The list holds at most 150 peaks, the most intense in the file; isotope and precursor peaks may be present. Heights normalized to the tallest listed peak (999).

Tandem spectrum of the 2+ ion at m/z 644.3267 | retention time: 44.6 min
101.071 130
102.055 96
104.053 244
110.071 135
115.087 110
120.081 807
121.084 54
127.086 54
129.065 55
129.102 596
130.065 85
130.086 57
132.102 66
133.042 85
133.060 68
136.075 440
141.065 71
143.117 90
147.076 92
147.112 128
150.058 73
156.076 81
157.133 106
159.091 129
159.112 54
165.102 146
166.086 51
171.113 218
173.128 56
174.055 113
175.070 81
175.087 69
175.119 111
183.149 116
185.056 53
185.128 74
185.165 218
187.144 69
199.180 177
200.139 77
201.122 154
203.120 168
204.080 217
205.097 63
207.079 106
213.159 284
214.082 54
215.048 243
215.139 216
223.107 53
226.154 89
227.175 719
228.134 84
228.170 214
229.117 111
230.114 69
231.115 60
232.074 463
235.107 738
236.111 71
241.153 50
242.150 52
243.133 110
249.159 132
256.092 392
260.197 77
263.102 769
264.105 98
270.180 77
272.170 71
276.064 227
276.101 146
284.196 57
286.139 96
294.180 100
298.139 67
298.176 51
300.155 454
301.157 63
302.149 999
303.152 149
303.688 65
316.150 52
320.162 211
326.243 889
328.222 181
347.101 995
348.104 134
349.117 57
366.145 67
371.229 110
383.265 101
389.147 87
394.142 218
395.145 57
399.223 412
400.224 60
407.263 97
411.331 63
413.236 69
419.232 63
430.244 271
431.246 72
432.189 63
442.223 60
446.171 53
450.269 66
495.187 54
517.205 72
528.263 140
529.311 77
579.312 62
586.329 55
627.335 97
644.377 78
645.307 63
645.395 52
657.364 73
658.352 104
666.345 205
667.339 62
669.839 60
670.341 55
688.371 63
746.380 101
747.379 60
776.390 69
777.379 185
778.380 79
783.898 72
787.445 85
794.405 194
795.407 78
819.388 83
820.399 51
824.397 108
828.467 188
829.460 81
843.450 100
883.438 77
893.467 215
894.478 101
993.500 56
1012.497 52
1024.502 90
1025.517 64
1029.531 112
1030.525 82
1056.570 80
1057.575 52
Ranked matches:
* AC[Carbamidomethyl]DLGLEVKPW (high, 99%)
Formula: C58H90N14O17S; Mass error: +4.6 ppm; Share of listed intensity explained: 18%; Backbone bonds with an ion: 8 of 10; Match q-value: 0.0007; Source protein: Aconitate hydratase 1 (ACO1, Q42560); Protein positions: 460-470; Organism: Arabidopsis thaliana; Cleavage: one end was not made by the enzyme; Order taken from the database: A1-C2, L4-G5
Matched peaks: 205.097 [y1]; 302.149 [y2]; 430.244 [y3]; 529.311 [y4]; 658.352 [y5]; 1056.570 [y9]; 232.074 [b2]; 347.101 [b3]; 517.205 [b5]; 204.080 [a2]; 102.055 [imm(E)]; 133.042 [imm(C(cam))]; 159.091 [imm(W)]; 303.152 [y2 iso1]; 348.104 [b3 iso1]; 431.246 [y3 iso1]; 1057.575 [y9 iso1]

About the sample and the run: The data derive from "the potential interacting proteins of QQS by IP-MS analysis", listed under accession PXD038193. Sample source (organism): Arabidopsis thaliana. Anthers at flower stages 12-15 were collected; proteins were immunoprecipitated via the FLAG or GFP tag and analysed by LC-MS/MS on an LTQ instrument. Sample details: material: anthers; time: flower stage 12-15; genotype: QQS overexpression (35S:QQS-Flag); extract: anti-FLAG immunoprecipitation. Digestion enzyme: trypsin. Fragmentation: HCD; instrument: LTQ.